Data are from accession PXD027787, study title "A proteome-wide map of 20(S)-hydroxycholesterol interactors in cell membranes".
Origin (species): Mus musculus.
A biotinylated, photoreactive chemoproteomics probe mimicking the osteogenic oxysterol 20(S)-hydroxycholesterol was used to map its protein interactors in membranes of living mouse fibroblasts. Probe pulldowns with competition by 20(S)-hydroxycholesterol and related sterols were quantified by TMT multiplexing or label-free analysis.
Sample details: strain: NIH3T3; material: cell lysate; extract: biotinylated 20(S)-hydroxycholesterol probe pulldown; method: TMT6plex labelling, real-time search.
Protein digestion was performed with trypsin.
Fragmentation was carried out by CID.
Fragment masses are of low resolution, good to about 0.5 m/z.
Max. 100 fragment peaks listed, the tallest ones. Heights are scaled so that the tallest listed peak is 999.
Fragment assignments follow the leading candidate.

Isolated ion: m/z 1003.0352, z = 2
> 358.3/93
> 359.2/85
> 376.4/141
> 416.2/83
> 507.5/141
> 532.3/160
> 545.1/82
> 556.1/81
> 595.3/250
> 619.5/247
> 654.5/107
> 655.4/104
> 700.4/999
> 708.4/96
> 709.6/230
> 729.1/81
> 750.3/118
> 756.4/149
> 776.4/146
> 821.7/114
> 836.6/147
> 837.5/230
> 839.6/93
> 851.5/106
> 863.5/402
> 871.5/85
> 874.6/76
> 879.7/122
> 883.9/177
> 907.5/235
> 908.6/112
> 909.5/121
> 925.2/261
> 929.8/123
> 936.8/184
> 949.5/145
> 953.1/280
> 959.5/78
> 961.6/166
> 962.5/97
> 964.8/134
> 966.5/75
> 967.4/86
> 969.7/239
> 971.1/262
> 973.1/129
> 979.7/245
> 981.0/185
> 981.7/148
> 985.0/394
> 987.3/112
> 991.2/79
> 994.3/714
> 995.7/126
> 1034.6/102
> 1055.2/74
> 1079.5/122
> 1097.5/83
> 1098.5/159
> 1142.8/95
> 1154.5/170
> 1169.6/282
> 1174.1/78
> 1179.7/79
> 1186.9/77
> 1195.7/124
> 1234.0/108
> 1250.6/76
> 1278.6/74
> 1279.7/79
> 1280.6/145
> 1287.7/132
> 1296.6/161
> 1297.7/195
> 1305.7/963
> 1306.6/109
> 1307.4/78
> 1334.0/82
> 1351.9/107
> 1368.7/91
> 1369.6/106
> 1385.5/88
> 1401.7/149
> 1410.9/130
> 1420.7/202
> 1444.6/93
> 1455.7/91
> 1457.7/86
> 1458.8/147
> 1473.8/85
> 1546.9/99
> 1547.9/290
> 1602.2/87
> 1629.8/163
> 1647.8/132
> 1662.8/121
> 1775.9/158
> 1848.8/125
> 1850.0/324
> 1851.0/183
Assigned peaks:
  358.3 b1
  376.4 y1
  532.3 y3
  619.5 y4
  700.4 b4
  750.3 y5
  851.5 y6
  863.5 b5
  979.7 y7
  994.3 precursor-H2O++
  1154.5 b7
  1305.7 y9
  1306.6 y9 13C
  1368.7 b9-H2O
  1369.6 b9-NH3
  1420.7 y10
  1455.7 b10-H2O
  1473.8 b10
  1629.8 b12
  1647.8 y12
Best candidate: [TMT6plex]-QNLDYYQTMSGVK[TMT6plex]
Certainty: high, 90%
Other possibilities: n/a
Modified residues: a TMT 6/10/11-plex tag on the N-terminus and a TMT 6/10/11-plex tag on K13
Chemical formula: C83[13C]8H143N19[15N]2O27S
Calculated mass: 2004.0392 Da
Error: +8.3 ppm
Backbone bonds with an ion: 10 of 12
Source protein: Prolyl 3-hydroxylase 1 (P3h1, Q3V1T4)
Protein positions: 184-196
Taxon: Mus musculus
Stretches of unproven order: N2-L3, G11-V12